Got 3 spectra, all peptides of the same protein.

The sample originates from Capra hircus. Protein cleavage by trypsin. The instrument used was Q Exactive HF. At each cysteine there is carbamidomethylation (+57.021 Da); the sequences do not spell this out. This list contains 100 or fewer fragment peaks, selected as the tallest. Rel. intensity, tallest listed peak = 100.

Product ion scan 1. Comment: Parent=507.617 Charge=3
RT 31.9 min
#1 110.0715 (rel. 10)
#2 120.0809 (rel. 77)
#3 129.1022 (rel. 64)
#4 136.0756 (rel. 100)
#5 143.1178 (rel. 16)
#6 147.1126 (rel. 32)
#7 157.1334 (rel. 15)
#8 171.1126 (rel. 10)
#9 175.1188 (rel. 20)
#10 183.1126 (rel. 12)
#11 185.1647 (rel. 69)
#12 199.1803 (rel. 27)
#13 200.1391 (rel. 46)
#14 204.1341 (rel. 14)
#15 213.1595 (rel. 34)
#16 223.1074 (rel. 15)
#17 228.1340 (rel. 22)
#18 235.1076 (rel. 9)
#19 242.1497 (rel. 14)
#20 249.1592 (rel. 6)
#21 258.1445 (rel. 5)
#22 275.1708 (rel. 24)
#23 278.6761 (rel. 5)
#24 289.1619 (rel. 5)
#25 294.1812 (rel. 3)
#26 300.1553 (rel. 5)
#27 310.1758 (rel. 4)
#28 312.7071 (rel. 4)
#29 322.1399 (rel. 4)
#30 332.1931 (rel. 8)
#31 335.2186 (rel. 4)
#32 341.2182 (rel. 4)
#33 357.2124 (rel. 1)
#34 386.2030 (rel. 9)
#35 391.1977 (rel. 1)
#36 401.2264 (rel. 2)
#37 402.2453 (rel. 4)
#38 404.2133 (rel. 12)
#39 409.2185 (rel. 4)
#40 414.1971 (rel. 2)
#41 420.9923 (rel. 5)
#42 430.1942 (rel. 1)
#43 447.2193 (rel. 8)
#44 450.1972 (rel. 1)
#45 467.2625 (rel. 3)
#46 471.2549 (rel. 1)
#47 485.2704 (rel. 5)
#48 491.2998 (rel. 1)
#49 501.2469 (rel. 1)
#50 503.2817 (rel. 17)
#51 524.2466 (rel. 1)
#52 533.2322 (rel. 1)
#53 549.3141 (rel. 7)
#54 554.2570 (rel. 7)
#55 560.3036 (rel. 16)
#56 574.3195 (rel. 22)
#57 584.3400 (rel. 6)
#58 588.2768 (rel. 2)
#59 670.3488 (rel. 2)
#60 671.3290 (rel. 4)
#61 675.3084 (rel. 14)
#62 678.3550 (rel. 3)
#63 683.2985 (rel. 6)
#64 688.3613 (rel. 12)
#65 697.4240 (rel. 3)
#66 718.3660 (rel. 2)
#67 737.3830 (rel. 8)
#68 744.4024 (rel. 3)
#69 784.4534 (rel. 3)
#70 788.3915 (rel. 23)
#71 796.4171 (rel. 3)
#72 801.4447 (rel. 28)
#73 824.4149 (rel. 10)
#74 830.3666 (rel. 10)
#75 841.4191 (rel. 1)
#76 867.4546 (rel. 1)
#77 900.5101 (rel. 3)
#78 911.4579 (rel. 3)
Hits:
1) LNKEVLSYAVEAGK	0.99
Ion assignments: 129.1022 -> y1-H2O | 136.0756 -> immonium Y | 147.1126 -> y1 | 200.1391 -> a2 | 204.1341 -> y2 | 228.1340 -> b2 | 258.1445 -> y3-NH3 | 275.1708 -> y3 | 300.1553 -> internal AVE | 322.1399 -> internal SYA | 357.2124 -> internal KEV | 386.2030 -> y4-H2O | 404.2133 -> y4 | 467.2625 -> b4-H2O | 471.2549 -> internal NKEV | 485.2704 -> b4 | 503.2817 -> y5 | 574.3195 -> y6 | 584.3400 -> b5 | 697.4240 -> b6 | 737.3830 -> y7 | 784.4534 -> b7 | 824.4149 -> y8

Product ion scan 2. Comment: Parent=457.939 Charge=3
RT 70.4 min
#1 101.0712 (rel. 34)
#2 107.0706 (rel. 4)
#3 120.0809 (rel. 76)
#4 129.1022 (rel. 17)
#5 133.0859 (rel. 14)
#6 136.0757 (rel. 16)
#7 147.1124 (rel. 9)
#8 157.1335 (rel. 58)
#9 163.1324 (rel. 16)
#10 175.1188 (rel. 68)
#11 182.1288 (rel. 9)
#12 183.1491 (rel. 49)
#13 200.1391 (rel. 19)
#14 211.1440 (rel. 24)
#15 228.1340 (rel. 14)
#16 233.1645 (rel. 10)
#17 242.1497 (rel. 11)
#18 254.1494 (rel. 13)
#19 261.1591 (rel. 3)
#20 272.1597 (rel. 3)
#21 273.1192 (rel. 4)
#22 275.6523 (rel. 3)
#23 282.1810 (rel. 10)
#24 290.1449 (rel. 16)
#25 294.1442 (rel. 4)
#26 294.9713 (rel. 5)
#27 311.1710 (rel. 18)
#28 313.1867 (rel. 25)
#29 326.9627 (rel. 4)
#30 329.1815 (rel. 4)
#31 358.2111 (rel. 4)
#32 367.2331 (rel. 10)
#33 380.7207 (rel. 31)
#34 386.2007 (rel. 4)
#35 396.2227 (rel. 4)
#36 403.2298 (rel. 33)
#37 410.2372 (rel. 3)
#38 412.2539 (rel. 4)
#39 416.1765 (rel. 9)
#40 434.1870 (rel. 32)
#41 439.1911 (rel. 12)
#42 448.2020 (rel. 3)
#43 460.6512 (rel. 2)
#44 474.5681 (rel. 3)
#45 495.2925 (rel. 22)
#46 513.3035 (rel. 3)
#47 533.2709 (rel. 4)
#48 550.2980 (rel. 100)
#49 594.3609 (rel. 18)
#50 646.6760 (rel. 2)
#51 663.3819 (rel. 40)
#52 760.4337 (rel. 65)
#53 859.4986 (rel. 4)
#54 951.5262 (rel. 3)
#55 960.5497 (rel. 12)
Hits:
1) ALQVTVPLFLDR	0.99
Ion assignments: 101.0712 -> immonium Q | 120.0809 -> immonium F | 157.1335 -> a2 | 175.1188 -> y1 | 183.1491 -> internal PL-CO | 200.1391 -> internal QV-CO | 211.1440 -> internal PL | 228.1340 -> internal QV | 233.1645 -> internal LF-CO | 242.1497 -> internal LQ | 261.1591 -> internal LF | 273.1192 -> y2-NH3 | 275.6523 -> y4++ | 290.1449 -> y2 | 311.1710 -> internal QVT-H2O | 313.1867 -> b3 | 329.1815 -> internal QVT | 358.2111 -> internal PLF | 380.7207 -> y6++ | 386.2007 -> y3-NH3 | 403.2298 -> y3 | 412.2539 -> b4 | 495.2925 -> b5-H2O | 513.3035 -> b5 | 533.2709 -> y4-NH3 | 550.2980 -> y4 | 594.3609 -> b6-H2O | 663.3819 -> y5 | 760.4337 -> y6 | 859.4986 -> y7 | 960.5497 -> y8

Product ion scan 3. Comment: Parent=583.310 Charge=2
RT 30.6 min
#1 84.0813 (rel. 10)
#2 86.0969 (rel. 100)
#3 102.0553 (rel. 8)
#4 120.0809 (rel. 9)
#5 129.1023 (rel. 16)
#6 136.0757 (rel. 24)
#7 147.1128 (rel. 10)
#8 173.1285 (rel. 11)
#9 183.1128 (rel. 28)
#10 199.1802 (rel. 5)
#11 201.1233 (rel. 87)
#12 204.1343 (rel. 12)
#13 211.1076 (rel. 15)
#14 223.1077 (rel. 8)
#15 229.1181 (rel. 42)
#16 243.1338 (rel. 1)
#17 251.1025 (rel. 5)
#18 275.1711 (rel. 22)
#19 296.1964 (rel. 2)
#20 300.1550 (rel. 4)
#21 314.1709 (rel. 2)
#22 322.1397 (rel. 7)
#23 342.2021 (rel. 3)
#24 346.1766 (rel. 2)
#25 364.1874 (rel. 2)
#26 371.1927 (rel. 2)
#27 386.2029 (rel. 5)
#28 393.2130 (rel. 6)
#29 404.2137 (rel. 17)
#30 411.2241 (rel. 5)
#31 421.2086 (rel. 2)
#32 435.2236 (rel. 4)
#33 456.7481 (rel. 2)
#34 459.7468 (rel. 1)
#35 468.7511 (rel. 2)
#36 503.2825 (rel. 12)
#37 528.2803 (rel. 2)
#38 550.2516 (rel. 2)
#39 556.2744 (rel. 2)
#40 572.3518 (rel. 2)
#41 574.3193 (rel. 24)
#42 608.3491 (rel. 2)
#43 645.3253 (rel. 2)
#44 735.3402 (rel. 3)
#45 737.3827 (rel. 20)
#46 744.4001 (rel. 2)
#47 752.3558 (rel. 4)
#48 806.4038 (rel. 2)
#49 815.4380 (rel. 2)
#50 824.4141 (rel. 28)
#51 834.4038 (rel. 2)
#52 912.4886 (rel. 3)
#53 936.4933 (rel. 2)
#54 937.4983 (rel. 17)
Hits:
1) EVLSYAVEAGK	0.99
Ion assignments: 84.0813 -> immonium K-NH3 | 86.0969 -> immonium L/I | 102.0553 -> a1 | 129.1023 -> y1-H2O | 136.0757 -> immonium Y | 147.1128 -> y1 | 201.1233 -> a2 | 204.1343 -> y2 | 211.1076 -> b2-H2O | 223.1077 -> internal SY-CO | 229.1181 -> b2 | 251.1025 -> internal SY | 275.1711 -> y3 | 300.1550 -> internal AVE | 322.1397 -> internal SYA | 342.2021 -> b3 | 346.1766 -> internal LSY-H2O | 364.1874 -> internal LSY | 371.1927 -> internal AVEA | 386.2029 -> y4-H2O | 404.2137 -> y4 | 411.2241 -> b4-H2O | 421.2086 -> internal SYAV | 435.2236 -> internal LSYA | 503.2825 -> y5 | 574.3193 -> y6 | 645.3253 -> b6-H2O | 737.3827 -> y7 | 806.4038 -> y8-H2O | 824.4141 -> y8 | 937.4983 -> y9

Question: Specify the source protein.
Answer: BPI fold containing family B member 2 (BPIFB2, A0A452G941).

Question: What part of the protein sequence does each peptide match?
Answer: LNKEVLSYAVEAGK (30-43), EVLSYAVEAGK (33-43), ALQVTVPLFLDR (49-60).

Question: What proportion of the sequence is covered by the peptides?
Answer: Covered: 26 of 459 residues = 6%.